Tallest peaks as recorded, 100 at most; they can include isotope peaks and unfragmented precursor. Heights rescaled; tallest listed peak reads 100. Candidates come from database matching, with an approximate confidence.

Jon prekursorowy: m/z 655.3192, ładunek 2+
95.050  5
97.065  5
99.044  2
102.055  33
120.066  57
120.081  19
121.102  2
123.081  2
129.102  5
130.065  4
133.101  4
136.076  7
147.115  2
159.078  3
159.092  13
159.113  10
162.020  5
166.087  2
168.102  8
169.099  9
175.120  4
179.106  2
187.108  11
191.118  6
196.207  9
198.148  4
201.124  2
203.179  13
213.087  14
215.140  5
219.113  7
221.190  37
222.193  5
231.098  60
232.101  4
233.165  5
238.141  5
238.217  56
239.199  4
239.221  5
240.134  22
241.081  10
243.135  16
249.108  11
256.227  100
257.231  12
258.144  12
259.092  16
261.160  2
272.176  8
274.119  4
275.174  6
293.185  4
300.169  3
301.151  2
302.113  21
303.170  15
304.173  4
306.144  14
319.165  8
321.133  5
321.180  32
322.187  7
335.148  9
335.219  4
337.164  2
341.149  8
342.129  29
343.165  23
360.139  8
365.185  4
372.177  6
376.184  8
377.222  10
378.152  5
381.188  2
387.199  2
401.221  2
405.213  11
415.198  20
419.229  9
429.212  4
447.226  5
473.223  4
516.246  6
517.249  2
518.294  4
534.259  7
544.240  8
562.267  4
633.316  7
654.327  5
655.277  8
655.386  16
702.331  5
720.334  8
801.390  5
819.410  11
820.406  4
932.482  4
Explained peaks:
y2-H2O 231.10
y1 120.07
y1-H2O 102.06
b3-H2O 240.13
int IDW 415.20
imm. F 120.08
int SAF 306.14
imm. W 159.09
b3 258.14
b4 405.21
y2 249.11
b7 819.41
b2 187.11
a2 159.11
b2-H2O 169.10
int SAFI 419.23
int FID 376.18
int DWIE 544.24
y3-H2O 360.14
b6 633.32
int IEE 372.18
y3 378.15
int AFID 447.23
b7-H2O 801.39
y2-H2O iso1 232.10
b5 518.29
int WIE 429.21
b8 932.48
int FIDW 562.27
y4-H2O 473.22
b4-H2O 387.20
Possible sequences:
* VSAFIDWIEET: 0.99
Calculated mass: 1308.6238 Da; Matched intensity: 37%; Cleavages seen: 9 of 10; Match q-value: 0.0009; Order not fixed by the main ion series: V1-S2

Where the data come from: The peptides result from digestion with trypsin.